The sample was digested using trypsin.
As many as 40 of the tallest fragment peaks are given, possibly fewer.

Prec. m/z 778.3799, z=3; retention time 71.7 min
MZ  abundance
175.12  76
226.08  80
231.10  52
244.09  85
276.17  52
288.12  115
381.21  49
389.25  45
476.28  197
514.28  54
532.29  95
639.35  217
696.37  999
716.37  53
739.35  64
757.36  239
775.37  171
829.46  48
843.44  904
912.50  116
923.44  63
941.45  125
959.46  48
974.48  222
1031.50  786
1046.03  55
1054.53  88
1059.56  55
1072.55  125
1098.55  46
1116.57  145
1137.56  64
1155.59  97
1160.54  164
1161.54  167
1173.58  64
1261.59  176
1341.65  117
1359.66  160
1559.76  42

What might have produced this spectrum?
1. ENPPHSLPSLTEGMFGYSLTR	confident

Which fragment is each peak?
696.37 [y6], 843.44 [y7], 1031.50 [y9], 757.36 [b7-H2O], 974.48 [y8], 639.35 [y5], 476.28 [y4], 1261.59 [y11], 775.37 [b7], 1161.54 [y10 isotope], 1160.54 [y10], 1359.66 [b13], 1072.55 [b10], 941.45 [b9-H2O], 1341.65 [b13-H2O], 288.12 [internal TEG], 1155.59 [b11-H2O], 532.29 [internal PPHSL], 1054.53 [b10-H2O], 244.09 [b2], 226.08 [b2-H2O], 175.12 [y1], 1173.58 [b11], 276.17 [y2], 231.10 [internal TE], 959.46 [b9], 389.25 [y3]

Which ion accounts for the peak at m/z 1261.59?
It is y11 at m/z 1261.59: the last 11 residues (TEGMFGYSLTR), charge 1+.